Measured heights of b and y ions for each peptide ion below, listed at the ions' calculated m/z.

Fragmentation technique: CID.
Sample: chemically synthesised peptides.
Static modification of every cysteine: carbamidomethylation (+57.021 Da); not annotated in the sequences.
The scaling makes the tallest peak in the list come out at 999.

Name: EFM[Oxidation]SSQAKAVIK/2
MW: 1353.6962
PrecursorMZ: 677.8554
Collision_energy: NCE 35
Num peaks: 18
260.197 500 y2
359.265 200 y3
424.154 200 b3
430.302 500 y4
498.726 100 b9^2
539.800 599 y10^2
558.397 400 y5
604.803 100 b11^2
613.334 999 y11^2
629.434 400 y6
757.493 300 y7
797.313 200 b7
844.525 500 y8
931.557 799 y9
996.445 300 b9
1078.593 300 y10
1095.514 699 b10
1208.598 500 b11

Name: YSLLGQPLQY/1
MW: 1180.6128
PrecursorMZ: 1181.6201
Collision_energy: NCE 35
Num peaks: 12
423.224 20 y3
520.277 999 y4
534.292 10 b5
648.335 60 y5
662.351 280 b6
705.357 210 y6
759.404 30 b7
818.441 100 y7
872.488 210 b8
931.525 170 y8
1000.546 809 b9
1018.557 20 y9

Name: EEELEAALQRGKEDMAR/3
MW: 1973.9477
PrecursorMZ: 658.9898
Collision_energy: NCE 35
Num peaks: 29
246.156 10 y2
259.092 40 b2
377.197 160 y3
388.135 40 b3
403.695 20 y7^2
481.745 80 y8^2
492.223 70 y4
501.219 20 b4
545.775 190 y9^2
585.293 30 b10^2
602.317 430 y10^2
613.804 10 b11^2
621.266 110 y5
630.262 120 b5
637.835 579 y11^2
673.354 999 y12^2
677.852 10 b12^2
701.299 20 b6
737.875 969 y13^2
742.373 20 b13^2
772.336 30 b7
794.417 460 y14^2
799.886 80 b14^2
806.383 50 y7
858.939 569 y15^2
885.420 10 b8
900.925 40 b16^2
923.460 40 y16^2
1169.580 10 b10

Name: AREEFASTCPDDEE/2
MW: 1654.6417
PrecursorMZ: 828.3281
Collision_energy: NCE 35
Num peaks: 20
392.130 20 y3
396.188 40 b7^2
486.231 50 b4
604.210 889 y5
633.299 150 b5
690.280 40 b12^2
704.336 460 b6
754.802 250 b13^2
764.240 430 y6
791.368 170 b7
792.810 80 y13^2
865.288 90 y7
892.416 420 b8
952.320 280 y8
1023.357 100 y9
1052.447 999 b9
1170.426 50 y10
1264.526 60 b11
1379.553 70 b12
1428.511 20 y12

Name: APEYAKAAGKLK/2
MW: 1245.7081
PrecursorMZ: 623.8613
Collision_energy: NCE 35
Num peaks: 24
260.197 80 y2
298.140 90 b3
388.292 30 y3
393.763 10 y8^2
445.313 120 y4
461.203 90 b4
475.295 180 y9^2
494.267 110 b10^2
516.350 200 y5
532.240 180 b5
539.816 290 y10^2
550.809 330 b11^2
587.388 370 y6
588.343 999 y11^2
660.335 100 b6
715.482 230 y7
731.372 100 b7
786.520 260 y8
802.409 130 b8
859.431 60 b9
949.583 220 y9
987.526 160 b10
1078.625 110 y10
1100.610 230 b11

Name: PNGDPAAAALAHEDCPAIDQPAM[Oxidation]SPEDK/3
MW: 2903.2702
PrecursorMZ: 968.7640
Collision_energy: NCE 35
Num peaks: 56
384.151 220 b4
397.173 20 y7^2
481.204 10 b5
488.235 50 y4
509.729 20 y9^2
543.770 20 b12^2
552.241 40 b6
575.267 60 y5
608.291 20 b13^2
623.278 40 b7
659.303 10 y12^2
665.805 110 b14^2
694.315 30 b8
707.830 100 y13^2
722.303 50 y6
745.820 30 b15^2
765.353 40 b9
787.845 50 y14^2
793.340 20 y7
794.346 30 b16^2
829.865 60 b17^2
845.358 30 y15^2
878.437 120 b10
886.407 130 b18^2
890.392 380 y8
909.880 20 y16^2
943.921 360 b19^2
949.474 70 b11
978.409 20 y17^2
1007.950 130 b20^2
1013.928 90 y18^2
1018.451 160 y9
1056.476 30 b21^2
1070.470 30 y19^2
1086.533 50 b12
1091.995 40 b22^2
1105.988 70 y20^2
1133.478 270 y10
1141.507 80 y21^2
1165.512 70 b23^2
1177.025 20 y22^2
1209.028 160 b24^2
1212.544 50 y23^2
1246.562 90 y11
1261.070 999 y24^2
1317.599 10 y12
1318.584 110 y25^2
1330.602 60 b14
1347.094 90 y26^2
1379.590 110 b27^2
1404.116 60 y27^2
1414.652 70 y13
1490.633 50 b15
1574.682 60 y14
1818.752 10 y16
1886.834 10 b19

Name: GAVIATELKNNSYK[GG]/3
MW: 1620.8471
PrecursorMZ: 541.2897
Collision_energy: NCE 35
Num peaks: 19
228.134 180 b3
313.151 50 y4^2
341.218 90 b4
412.255 60 b5
434.220 50 y6^2
490.762 50 y7^2
499.287 999 b10^2
511.251 20 y3
513.303 40 b6
555.283 50 y8^2
556.309 10 b11^2
605.807 150 y9^2
625.294 60 y4
641.325 979 y10^2
642.346 180 b7
697.867 549 y11^2
739.337 20 y5
747.402 240 y12^2
755.430 40 b8

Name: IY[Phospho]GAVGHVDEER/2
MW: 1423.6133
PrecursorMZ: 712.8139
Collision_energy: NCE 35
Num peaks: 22
304.162 170 y2
357.121 140 b2
414.142 120 b3
433.204 210 y3
470.728 130 y8^2
485.180 310 b4
534.757 220 y10^2
548.231 240 y4
584.248 180 b5
641.269 30 b6
647.299 240 y5
656.272 160 y11^2
778.328 160 b7
784.358 190 y6
841.380 999 y7
877.397 180 b8
940.448 380 y8
992.424 260 b9
1011.485 60 y9
1068.507 270 y10
1121.466 220 b10
1250.509 100 b11

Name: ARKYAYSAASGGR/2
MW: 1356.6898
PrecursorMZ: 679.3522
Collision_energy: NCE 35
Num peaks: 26
228.146 130 b2
289.162 20 y3
356.240 80 b3
376.194 50 y4
377.206 40 b6^2
447.231 130 y5
456.240 60 b8^2
491.759 20 b9^2
518.268 120 y6
519.304 60 b4
565.783 180 y11^2
590.341 130 b5
592.296 60 b12^2
605.300 310 y7
643.834 200 y12^2
753.404 110 b6
768.363 480 y8
839.401 699 y9
840.436 240 b7
911.473 110 b8
982.510 160 b9
1002.464 819 y10
1069.542 80 b10
1126.564 60 b11
1130.559 999 y11
1183.585 200 b12

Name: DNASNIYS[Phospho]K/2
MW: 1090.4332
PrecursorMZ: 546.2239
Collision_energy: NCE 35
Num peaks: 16
230.077 300 b2
301.114 180 b3
314.111 130 y2
352.654 20 y5^2
388.146 80 b4
431.689 40 y7^2
477.174 340 y3
488.710 999 y8^2
502.189 100 b5
590.259 200 y4
615.273 170 b6
704.302 240 y5
778.337 40 b7
791.333 460 y6
862.371 330 y7
945.335 30 b8

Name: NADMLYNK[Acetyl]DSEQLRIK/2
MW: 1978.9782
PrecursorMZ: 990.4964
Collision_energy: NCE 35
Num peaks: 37
301.114 50 b3
416.298 110 y3
432.155 30 b4
496.729 20 b8^2
529.382 150 y4
545.239 130 b5
554.242 70 b9^2
579.828 50 y9^2
597.758 20 b10^2
636.849 30 y10^2
657.441 320 y5
662.280 50 b11^2
708.302 120 b6
718.381 110 y11^2
726.309 30 b12^2
774.923 50 y12^2
782.851 100 b13^2
786.483 90 y6
822.345 110 b7
840.443 769 y13^2
860.902 320 b14^2
873.515 999 y7
897.956 539 y14^2
933.475 160 y15^2
1107.478 210 b9
1158.648 280 y9
1194.510 30 b10
1272.691 549 y10
1323.552 50 b11
1435.754 579 y11
1451.611 90 b12
1548.838 110 y12
1564.695 60 b13
1679.879 60 y13
1720.796 110 b14
1794.906 10 y14
1833.880 120 b15

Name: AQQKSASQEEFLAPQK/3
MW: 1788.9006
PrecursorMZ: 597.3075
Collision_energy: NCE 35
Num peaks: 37
200.103 60 b2
228.632 10 b4^2
272.148 20 b5^2
275.171 10 y2
328.162 80 b3
351.182 20 b7^2
352.211 30 y6^2
372.224 609 y3
415.212 70 b8^2
443.261 999 y4
456.257 50 b4
479.733 180 b9^2
481.253 60 y8^2
543.289 80 b5
544.254 440 b10^2
545.282 210 y9^2
556.345 410 y5
588.798 450 y10^2
614.326 110 b6
617.789 400 b11^2
624.317 20 y11^2
667.833 20 y12^2
674.331 959 b12^2
701.358 360 b7
703.414 480 y6
709.849 789 b13^2
731.880 120 y13^2
758.376 70 b14^2
795.910 619 y14^2
822.405 340 b15^2
829.416 90 b8
832.456 190 y7
859.939 20 y15^2
958.459 50 b9
961.499 100 y8
1087.501 30 b10
1418.691 20 b13

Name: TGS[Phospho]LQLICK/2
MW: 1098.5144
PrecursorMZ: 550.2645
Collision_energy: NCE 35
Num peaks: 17
159.076 30 b2
307.143 999 y2
326.075 60 b3
331.189 20 y5^2
387.731 20 y6^2
420.228 569 y3
471.230 20 y7^2
499.741 40 y8^2
533.312 839 y4
567.217 120 b5
661.370 480 y5
680.302 90 b6
774.454 210 y6
793.386 120 b7
941.453 130 y7
953.416 60 b8
998.474 30 y8